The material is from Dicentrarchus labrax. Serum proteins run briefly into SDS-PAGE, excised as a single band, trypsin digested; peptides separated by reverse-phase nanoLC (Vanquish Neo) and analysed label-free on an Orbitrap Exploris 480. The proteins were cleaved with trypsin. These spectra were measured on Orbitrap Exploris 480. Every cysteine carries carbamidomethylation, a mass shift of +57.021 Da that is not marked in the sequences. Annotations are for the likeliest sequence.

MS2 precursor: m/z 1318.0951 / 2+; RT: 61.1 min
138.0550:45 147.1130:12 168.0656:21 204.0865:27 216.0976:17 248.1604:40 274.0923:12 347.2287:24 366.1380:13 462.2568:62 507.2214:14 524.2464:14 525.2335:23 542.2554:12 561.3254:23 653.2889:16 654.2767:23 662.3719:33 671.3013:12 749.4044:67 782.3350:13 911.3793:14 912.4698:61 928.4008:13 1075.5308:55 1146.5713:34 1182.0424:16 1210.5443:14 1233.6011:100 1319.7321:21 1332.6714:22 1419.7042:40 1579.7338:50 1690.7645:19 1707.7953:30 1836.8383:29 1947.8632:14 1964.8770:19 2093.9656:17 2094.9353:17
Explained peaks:
- 147.1130: y1
- 216.0976: b2
- 248.1604: y2
- 347.2287: y3
- 462.2568: y4
- 524.2464: b6-H2O
- 525.2335: b6-NH3
- 542.2554: b6
- 561.3254: y5
- 653.2889: b7-H2O
- 654.2767: b7-NH3
- 662.3719: y6
- 671.3013: b7
- 749.4044: y7
- 782.3350: b8-NH3
- 911.3793: b9-NH3
- 912.4698: y8
- 928.4008: b9
- 1075.5308: y9
- 1146.5713: y10
- 1182.0424: y21^2+
- 1210.5443: y22^2+
- 1233.6011: y11
- 1332.6714: y12
- 1419.7042: y13
- 1579.7338: y14
- 1690.7645: y15-NH3
- 1707.7953: y15
- 1836.8383: y16
- 1947.8632: y17-NH3
- 1964.8770: y17
Peptide: NTGPTAEQEQCSVSAYYSTVDVTK
Certainty: confident, 99%
Competing matches: nothing close
PTMs: only the fixed ones; Theoretical neutral mass: 2634.1755 Da; Error: +0.0 ppm; From protein: Hephaestin (cp, A0A8C4EIT7); Neutral mass: 2634.176 Da